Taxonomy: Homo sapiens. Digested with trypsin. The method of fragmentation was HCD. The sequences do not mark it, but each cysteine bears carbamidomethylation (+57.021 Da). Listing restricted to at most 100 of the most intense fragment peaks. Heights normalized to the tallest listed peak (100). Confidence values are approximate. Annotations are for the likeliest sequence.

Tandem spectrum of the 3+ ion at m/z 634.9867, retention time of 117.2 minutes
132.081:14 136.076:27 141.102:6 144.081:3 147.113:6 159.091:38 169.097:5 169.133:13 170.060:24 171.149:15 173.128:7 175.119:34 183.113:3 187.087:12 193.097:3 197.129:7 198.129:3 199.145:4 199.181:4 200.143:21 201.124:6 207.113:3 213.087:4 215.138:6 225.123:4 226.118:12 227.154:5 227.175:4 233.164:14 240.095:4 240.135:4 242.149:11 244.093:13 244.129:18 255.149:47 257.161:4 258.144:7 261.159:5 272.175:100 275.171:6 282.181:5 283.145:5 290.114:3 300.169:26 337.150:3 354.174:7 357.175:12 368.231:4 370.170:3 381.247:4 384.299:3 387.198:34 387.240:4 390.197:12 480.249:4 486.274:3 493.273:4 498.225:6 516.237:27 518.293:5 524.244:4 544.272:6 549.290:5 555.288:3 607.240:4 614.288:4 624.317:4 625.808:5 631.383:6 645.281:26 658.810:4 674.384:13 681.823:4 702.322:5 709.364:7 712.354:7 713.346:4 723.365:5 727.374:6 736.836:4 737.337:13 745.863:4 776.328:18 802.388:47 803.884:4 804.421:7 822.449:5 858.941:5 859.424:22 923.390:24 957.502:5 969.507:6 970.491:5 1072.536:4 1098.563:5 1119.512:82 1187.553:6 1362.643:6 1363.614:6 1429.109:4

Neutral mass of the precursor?
1901.938 Da, from (m/z − 1.00728) × 3.

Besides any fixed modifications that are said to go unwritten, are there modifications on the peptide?
No modifications to list.

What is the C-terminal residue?
Arginine, written R.

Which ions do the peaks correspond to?
175.119 y1 +R; 387.198 y3 +PD; 516.237 y4 +E; 645.281 y5 +E; 776.328 y6 +M; 923.390 y7 +F; 1119.512 y9 +PV; 624.317 y10++ +K; 1362.643 y11 +D; 681.823 y11++; 745.863 y12++ +Q; 802.388 y13++ +L; 858.941 y14++ +I; 300.169 b2 +WI; 370.170 y3-NH3; 498.225 y4-H2O; 736.836 y12-H2O++; 737.337 y12-NH3++; 272.175 a2; 169.133 internal PV-CO; 197.129 internal PV; 199.181 internal IL-CO; 213.087 internal PD; 227.175 internal IL; 242.149 internal LQ; 244.093 internal QD; 244.129 internal DK; 357.175 internal LQD; 159.091 immonium W

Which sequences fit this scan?
WILQDKPVFMEEPDR
Match confidence: very high, 99%

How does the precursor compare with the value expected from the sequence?
The m/z should be 634.9855 in theory, so the error is +1.9 ppm.

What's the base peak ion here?
Assignment for m/z 272.175: a2, i.e. the first 2 residues (WI), charge 1+, minus CO.

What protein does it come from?
Ral GTPase-activating protein subunit alpha-2 (RALGAPA2, Q2PPJ7), residues 433 to 447.

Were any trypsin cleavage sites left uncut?
It has none.